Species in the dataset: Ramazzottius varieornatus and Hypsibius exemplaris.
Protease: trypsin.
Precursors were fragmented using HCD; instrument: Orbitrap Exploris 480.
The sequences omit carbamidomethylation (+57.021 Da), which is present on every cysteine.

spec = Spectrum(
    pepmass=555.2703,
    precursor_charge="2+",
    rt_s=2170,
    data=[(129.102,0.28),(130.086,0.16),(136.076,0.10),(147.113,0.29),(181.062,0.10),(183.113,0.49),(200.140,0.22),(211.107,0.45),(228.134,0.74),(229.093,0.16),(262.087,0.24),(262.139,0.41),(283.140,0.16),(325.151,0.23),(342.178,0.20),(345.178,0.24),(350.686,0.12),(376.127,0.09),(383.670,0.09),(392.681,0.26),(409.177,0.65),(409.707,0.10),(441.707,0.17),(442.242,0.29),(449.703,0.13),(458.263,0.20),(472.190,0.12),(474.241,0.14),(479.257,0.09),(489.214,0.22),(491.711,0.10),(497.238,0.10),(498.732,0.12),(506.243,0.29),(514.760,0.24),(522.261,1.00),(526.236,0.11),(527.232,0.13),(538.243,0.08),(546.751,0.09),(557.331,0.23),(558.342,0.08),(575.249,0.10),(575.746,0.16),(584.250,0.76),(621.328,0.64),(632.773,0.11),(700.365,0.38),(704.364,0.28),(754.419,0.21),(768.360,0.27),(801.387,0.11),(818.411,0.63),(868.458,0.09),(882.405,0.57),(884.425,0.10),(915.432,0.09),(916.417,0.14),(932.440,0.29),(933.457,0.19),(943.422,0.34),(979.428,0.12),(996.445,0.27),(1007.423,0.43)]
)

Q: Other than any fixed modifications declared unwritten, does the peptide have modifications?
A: Yes, it carries oxidation on M4 and oxidation on M7.

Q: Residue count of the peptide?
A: It has 9 residues.

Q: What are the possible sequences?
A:
1. LNNM[Oxidation]VLM[Oxidation]DK | firm, 99%

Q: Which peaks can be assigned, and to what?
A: 129.102 -> y1-H2O | 130.086 -> y1-NH3 | 147.113 -> y1 | 200.140 -> a2 | 211.107 -> b2-NH3 | 228.134 -> b2 | 229.093 -> internal NN | 262.087 -> internal NM[Oxidation] | 262.139 -> y2 | 325.151 -> b3-NH3 | 342.178 -> b3 | 345.178 -> y3-CH4SO | 376.127 -> internal NNM[Oxidation] | 409.177 -> y3 | 409.707 -> y7-CH4SO++ | 441.707 -> y7++ | 458.263 -> y4-CH4SO | 472.190 -> b4-NH3 | 474.241 -> internal NM[Oxidation]VL | 489.214 -> b4 | 498.732 -> y8++ | 522.261 -> y4 | 546.751 -> parent-NH3++ | 557.331 -> y5-CH4SO | 621.328 -> y5 | 704.364 -> y6-CH4SO | 768.360 -> y6 | 818.411 -> y7-CH4SO | 882.405 -> y7 | 979.428 -> y8-NH3 | 996.445 -> y8

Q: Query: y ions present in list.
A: y1, y2, y3, y4, y5, y6, y7 and y8.

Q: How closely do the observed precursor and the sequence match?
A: The theoretical value, m/z 555.2701, yields a relative error of +0.3 ppm.